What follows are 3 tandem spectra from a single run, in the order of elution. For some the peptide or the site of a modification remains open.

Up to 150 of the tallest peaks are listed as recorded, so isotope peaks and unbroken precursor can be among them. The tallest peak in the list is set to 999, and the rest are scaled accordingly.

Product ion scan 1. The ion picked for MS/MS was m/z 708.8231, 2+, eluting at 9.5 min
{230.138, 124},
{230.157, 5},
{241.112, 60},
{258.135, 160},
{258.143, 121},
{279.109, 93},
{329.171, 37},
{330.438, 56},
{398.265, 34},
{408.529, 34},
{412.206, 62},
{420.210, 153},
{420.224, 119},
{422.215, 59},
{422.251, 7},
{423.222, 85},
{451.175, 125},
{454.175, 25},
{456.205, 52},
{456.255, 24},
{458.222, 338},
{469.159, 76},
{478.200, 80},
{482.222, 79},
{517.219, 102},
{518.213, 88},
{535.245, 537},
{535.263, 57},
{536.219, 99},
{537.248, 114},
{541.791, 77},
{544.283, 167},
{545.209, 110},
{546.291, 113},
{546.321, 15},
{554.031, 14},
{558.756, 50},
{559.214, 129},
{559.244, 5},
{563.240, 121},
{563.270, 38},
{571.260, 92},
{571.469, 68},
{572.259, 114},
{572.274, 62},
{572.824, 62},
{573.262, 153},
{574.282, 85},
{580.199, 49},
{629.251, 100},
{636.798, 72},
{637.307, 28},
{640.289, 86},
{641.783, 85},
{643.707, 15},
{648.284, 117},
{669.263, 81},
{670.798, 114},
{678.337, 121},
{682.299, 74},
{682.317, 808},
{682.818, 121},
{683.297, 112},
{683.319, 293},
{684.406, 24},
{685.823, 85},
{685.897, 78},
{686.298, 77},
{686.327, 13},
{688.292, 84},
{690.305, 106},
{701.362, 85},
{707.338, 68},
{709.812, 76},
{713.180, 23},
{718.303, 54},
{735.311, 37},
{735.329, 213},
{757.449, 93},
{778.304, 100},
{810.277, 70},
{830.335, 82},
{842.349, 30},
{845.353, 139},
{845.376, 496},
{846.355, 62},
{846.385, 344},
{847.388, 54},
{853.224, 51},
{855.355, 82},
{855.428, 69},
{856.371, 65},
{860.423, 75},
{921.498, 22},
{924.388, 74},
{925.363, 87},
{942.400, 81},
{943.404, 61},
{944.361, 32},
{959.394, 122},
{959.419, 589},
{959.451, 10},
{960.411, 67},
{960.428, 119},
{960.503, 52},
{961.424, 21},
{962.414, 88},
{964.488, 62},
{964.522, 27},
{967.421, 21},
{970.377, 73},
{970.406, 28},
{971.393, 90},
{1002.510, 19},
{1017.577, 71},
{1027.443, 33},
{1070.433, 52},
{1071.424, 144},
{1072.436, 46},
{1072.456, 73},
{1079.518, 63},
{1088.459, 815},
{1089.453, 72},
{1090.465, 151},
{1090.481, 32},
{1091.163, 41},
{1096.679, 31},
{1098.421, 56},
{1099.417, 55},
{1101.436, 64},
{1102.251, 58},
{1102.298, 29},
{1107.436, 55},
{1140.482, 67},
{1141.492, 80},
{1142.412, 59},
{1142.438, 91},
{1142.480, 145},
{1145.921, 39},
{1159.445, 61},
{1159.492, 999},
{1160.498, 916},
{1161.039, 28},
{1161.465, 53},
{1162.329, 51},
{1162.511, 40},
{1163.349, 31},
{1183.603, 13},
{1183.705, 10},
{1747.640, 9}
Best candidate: (cam)-SLAENYFDSTGR
Conf.: 0.80
Fragment annotation:
m/z 258.143: b_2
m/z 420.224: y_4
m/z 458.222: b_4
m/z 518.213: y_5-NH3
m/z 535.245: y_5
m/z 536.219: y_9-NH3 2+
m/z 571.260: y_10-H2O 2+
m/z 572.274: b_5
m/z 636.798: y_11 2+
m/z 682.317: y_6
m/z 683.319: y_6 isotope
m/z 707.338: a_6
m/z 718.303: b_6-NH3
m/z 735.329: b_6
m/z 845.376: y_7
m/z 846.385: y_7 isotope
m/z 847.388: y_7 2nd isotope
m/z 942.400: y_8-NH3
m/z 943.404: y_8-NH3 isotope
m/z 959.419: y_8
m/z 960.428: y_8 isotope
m/z 961.424: y_8 2nd isotope
m/z 1070.433: y_9-H2O
m/z 1071.424: y_9-NH3
m/z 1072.436: y_9-NH3 isotope
m/z 1088.459: y_9
m/z 1089.453: y_9 isotope
m/z 1141.492: y_10-H2O
m/z 1142.480: y_10-NH3
m/z 1159.492: y_10
m/z 1160.498: y_10 isotope

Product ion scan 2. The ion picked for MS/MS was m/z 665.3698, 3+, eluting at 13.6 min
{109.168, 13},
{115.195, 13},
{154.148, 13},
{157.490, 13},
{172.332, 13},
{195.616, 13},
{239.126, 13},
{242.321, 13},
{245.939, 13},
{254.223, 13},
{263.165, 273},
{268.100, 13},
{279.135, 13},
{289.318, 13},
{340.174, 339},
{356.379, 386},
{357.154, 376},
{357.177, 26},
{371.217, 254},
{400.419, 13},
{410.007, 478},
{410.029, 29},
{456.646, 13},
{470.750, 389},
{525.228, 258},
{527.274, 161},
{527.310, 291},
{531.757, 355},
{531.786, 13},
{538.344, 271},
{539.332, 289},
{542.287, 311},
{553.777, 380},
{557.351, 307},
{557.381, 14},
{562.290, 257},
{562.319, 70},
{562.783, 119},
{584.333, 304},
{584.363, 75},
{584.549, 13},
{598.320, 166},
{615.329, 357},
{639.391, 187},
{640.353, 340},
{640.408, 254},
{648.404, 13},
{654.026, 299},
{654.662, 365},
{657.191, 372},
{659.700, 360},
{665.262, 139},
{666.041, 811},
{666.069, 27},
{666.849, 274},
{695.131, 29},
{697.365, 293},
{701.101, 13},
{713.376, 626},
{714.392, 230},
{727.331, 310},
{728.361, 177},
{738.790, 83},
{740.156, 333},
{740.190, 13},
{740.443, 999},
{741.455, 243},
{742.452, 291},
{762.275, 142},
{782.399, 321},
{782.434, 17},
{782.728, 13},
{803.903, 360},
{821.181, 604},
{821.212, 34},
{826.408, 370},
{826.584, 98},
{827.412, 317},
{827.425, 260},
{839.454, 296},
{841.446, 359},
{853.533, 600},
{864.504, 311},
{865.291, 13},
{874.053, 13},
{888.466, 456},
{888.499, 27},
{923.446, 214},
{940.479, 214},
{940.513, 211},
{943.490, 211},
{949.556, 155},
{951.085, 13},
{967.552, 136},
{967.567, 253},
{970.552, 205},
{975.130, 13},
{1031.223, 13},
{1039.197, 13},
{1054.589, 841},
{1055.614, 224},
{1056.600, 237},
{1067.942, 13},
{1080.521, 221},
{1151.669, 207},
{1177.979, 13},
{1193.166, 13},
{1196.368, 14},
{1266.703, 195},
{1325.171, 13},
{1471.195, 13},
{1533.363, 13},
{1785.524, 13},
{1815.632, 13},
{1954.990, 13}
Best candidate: (cam)-KVEGLENLSNLTTLHLR
Conf.: 0.25
Runners-up: KVEGLE(cam)NLSNLTTLHLR - 0.15; K(cam)VEGLENLSNLTTLHLR - 0.10; KVE(cam)GLENLSNLTTLHLR - 0.10
Fragment annotation (first sequence):
m/z 357.177: int. LEN
m/z 470.750: b_8 2+
m/z 538.344: y_4
m/z 562.290: b_10-H2O 2+
m/z 562.783: b_10-NH3 2+
m/z 584.333: b_5
m/z 639.391: y_5
m/z 659.700: prec-NH3 3+
m/z 697.365: y_12-NH3 2+
m/z 713.376: b_6
m/z 740.443: y_6
m/z 782.434: y_14-NH3 2+
m/z 827.425: b_7
m/z 853.533: y_7
m/z 940.513: b_8
m/z 949.556: y_8-H2O
m/z 967.567: y_8
m/z 1054.589: y_9

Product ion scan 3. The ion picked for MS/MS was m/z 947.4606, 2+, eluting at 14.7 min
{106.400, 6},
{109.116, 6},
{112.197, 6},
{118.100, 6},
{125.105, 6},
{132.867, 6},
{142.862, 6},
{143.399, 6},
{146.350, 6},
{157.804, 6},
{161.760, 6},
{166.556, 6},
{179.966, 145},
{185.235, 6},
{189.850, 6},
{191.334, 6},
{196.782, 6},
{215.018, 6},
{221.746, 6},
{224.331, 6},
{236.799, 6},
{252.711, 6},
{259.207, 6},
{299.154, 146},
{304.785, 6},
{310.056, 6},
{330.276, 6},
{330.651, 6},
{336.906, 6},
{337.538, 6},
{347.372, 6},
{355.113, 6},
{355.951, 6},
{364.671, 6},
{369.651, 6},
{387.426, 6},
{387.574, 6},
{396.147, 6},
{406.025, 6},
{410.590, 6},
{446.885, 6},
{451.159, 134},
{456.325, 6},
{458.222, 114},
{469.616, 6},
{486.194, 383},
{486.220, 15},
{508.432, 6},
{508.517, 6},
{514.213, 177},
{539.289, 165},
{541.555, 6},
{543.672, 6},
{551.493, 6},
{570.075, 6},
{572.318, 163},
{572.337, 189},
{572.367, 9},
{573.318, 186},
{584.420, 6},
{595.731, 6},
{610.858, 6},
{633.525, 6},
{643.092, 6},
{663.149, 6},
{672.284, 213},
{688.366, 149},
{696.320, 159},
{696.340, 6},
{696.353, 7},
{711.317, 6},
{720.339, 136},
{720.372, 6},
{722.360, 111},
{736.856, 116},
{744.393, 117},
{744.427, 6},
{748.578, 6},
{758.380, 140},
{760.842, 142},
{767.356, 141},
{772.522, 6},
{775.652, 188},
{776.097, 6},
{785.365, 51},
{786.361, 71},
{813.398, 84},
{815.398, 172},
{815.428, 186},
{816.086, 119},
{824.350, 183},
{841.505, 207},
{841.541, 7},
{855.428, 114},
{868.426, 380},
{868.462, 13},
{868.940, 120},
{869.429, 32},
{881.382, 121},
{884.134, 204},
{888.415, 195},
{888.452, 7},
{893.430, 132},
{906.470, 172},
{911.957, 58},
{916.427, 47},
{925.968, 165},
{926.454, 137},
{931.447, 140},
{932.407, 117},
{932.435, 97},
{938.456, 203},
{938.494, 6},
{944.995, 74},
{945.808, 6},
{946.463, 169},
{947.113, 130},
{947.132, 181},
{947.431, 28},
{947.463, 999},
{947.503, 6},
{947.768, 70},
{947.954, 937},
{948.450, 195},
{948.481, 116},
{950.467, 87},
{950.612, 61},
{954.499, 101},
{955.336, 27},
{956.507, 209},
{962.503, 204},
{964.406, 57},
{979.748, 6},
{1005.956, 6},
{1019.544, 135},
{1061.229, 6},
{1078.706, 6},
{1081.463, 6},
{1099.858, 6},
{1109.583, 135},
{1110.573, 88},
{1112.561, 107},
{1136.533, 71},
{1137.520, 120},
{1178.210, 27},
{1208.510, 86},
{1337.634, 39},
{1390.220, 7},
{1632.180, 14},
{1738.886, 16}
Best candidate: (cam)-TPTEADIFFGADNTIPK
Conf.: 0.90
Chemical formula: C85H128N20O29
Precursor mass error: -4.7 ppm
Explained intensity: 27%
Fragment annotation:
m/z 458.222: a_4
m/z 486.220: b_4
m/z 514.213: int. PTEAD
m/z 572.337: y_5
m/z 672.284: b_6
m/z 696.353: y_13-NH3 2+
m/z 767.356: b_7-H2O
m/z 785.365: b_7
m/z 815.428: y_8
m/z 868.426: y_16 2+
m/z 932.435: b_8
m/z 938.456: prec-H2O 2+
m/z 947.463: prec 2+
m/z 962.503: y_9
m/z 1109.583: y_10
m/z 1136.533: b_10

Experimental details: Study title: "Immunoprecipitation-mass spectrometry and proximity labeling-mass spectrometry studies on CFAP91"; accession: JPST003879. Species sampled: Mus musculus. The study asks which proteins interact with or lie close to the radial spoke 3 protein CFAP91 in mouse testis and sperm. Testis lysates from wild-type mice and from Cfap91 knockout mice rescued with a CFAP91-BioID2-3xFLAG transgene were immunoprecipitated with anti-FLAG. Sperm from the same genotypes were biotin-labelled and streptavidin pull-downs were analysed by LC-MS/MS. Conditions of this sample: method: nanoLC-MS/MS, timsTOF Pro. Proteins were proteolysed with trypsin.